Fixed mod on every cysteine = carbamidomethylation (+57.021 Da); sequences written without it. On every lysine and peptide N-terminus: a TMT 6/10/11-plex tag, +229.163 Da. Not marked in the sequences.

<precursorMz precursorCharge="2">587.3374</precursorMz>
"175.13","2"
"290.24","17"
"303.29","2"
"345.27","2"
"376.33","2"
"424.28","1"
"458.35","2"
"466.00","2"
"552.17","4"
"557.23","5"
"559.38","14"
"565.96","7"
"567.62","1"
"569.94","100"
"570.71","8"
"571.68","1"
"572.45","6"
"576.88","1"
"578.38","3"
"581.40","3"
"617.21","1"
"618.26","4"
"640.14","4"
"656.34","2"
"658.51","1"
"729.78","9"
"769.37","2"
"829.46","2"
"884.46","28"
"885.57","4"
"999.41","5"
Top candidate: DLVVIDDR - firm
Chemical formula: C48[13C]4H89N12[15N]O17; Calculated monoisotopic mass: 1172.6604 Da; Precursor mass error: -0.1 ppm; Intensity explained: 27%; Backbone bonds with an ion: 4 of 7; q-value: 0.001; Order taken from the database: D1-V3, I5-D6
Fragment annotation:
* 175.13 = y1+
* 290.24 = y2+
* 557.23 = b3+
* 578.38 = p-H2O++
* 656.34 = b4+
* 884.46 = b6+
* 885.57 = b6+ isotope
* 999.41 = b7+

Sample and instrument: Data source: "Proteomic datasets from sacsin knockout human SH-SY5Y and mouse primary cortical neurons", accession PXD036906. Sample: Mus musculus. Enzyme: trypsin. Fragmentation: CID. Fragment tolerance: 0.5 m/z.